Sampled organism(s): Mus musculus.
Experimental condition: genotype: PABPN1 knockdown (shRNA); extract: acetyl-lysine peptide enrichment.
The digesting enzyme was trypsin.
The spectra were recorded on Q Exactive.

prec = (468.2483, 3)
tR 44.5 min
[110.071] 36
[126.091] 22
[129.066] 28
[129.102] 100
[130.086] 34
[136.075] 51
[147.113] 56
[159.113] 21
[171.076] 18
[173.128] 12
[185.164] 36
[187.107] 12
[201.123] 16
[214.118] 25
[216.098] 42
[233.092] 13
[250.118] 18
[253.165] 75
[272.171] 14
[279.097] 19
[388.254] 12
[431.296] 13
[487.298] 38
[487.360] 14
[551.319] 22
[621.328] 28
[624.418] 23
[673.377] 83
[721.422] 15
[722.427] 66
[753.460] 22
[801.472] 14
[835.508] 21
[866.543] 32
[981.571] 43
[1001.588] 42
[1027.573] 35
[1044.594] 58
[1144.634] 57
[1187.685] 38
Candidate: none found